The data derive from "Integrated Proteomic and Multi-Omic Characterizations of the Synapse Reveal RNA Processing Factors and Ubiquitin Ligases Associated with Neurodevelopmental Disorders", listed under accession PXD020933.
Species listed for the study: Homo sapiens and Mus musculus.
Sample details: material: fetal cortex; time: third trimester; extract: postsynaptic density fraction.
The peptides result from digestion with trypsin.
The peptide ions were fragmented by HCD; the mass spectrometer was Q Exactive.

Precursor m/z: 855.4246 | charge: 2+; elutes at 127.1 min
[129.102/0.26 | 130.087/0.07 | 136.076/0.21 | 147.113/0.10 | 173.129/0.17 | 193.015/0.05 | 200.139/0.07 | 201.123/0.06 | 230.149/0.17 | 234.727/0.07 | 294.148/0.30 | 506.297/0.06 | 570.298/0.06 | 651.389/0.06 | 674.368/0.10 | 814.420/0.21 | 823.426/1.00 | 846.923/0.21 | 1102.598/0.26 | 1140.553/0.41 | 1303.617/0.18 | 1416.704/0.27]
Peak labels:
- 147.113: y1
- 294.148: y2
- 570.298: y4
- 1140.553: b9
- 1303.617: b10
- 1416.704: b11
- 129.102: y1-H2O
- 130.087: y1-NH3
- 230.149: y2-CH4SO
- 506.297: y4-CH4SO
- 823.426: precursor-CH4SO^2
- 136.076: Imm-Y
Top hit: [+27.9949]-C[+57.0215]FVSYIRSVYLM[+15.9949]K
Match confidence: 15%
Could also be: C[+57.0215]FVSYIRS[+27.9949]VYLM[+15.9949]K - 10%; C[+57.0215]FVS[+27.9949]YIRSVYLM[+15.9949]K - 10%
Neutral mass: 1708.835 Da